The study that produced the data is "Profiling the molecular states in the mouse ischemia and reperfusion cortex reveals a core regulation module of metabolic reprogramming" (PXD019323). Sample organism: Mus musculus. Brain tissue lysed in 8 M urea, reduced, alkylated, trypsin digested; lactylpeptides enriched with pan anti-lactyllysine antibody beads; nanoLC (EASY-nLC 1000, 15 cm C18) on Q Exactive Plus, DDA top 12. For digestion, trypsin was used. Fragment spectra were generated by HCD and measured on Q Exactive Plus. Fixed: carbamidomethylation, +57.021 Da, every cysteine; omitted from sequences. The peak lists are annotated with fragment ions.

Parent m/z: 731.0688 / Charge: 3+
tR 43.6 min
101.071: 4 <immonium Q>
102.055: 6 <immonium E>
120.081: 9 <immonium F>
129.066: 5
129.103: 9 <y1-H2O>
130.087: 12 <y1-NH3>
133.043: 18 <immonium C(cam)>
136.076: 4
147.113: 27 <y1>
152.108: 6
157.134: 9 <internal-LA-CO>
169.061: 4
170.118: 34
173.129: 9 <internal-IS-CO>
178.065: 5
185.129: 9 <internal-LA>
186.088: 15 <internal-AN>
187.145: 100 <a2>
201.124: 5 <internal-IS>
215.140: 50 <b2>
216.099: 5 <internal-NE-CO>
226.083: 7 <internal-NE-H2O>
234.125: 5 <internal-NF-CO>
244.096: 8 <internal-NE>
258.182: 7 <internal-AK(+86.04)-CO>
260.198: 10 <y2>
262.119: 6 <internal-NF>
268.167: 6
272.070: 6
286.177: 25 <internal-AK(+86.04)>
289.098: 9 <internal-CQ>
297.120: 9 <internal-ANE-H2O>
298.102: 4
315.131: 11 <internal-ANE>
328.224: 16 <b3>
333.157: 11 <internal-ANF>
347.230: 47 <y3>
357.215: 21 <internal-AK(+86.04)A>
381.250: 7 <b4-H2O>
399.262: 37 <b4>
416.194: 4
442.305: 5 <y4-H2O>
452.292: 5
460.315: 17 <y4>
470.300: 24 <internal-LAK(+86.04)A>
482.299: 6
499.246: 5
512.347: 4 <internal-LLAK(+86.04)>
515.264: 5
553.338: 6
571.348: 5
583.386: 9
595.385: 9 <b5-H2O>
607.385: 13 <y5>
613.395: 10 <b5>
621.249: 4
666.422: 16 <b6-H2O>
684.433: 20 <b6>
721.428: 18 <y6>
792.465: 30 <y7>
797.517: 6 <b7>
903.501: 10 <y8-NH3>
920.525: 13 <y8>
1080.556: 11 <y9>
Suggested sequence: TLLAK(+86.04)AIANECQANFISIK, probability 90%
Formula: C97H163N25O30S
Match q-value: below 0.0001
Source protein: Transitional endoplasmic reticulum ATPase (Vcp, Q01853)
Observed mass: 2190.185 Da
Order taken from the database: T1-L2, A8-E10